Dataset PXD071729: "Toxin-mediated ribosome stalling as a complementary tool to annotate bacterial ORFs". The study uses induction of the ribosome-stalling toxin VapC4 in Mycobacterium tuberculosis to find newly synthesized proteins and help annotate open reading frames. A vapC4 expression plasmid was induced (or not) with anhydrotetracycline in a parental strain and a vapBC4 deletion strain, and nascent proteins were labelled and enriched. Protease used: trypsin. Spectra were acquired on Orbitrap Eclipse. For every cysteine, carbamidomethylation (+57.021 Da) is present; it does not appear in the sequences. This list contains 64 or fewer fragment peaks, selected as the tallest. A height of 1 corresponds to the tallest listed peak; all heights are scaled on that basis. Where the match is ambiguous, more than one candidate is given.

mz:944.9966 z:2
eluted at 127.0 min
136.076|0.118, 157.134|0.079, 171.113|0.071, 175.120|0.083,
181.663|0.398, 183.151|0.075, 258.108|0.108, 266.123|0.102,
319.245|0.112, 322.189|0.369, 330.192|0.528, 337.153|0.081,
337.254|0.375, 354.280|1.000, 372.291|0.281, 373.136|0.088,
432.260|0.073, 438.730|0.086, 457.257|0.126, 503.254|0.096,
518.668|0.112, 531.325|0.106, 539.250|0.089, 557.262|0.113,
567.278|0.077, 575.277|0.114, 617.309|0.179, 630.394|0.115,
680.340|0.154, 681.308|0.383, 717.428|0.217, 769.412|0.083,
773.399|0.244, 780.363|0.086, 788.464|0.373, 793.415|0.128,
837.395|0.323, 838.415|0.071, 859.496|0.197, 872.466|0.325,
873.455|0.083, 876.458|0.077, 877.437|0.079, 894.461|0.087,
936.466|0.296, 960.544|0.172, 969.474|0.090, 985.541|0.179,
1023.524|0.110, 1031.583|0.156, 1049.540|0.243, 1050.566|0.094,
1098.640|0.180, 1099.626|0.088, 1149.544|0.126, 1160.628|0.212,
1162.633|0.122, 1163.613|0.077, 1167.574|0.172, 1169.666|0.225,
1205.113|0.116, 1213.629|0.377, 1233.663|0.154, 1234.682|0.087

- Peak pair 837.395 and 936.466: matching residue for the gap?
  They sit 99.071 apart, and that matches valine (V) (residue mass 99.068).

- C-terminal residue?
  R (arginine).

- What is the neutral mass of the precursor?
  1887.979 Da [(m/z − 1.00728) × 2].

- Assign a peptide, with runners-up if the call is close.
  {"ALGEADVALIVGVPM(+15.99)DFR": "99%"}

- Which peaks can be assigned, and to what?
  * 157.134 = a2
* 175.120 = y1
* 258.108 = int(GEA)
* 322.189 = y2
* 373.136 = int(GEAD)
* 539.250 = b6-18
* 557.262 = b6
* 617.309 = y5-64
* 681.308 = y5
* 773.399 = y7-64
* 780.363 = y6
* 837.395 = y7
* 872.466 = y8-64
* 936.466 = y8
* 1049.540 = y9
* 1098.640 = y10-64
* 1162.633 = y10
* 1169.666 = y11-64
* 1233.663 = y11

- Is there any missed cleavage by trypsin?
  No, none.

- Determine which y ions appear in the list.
  y1, y2, y5, y6, y7, y8, y9, y10 and y11.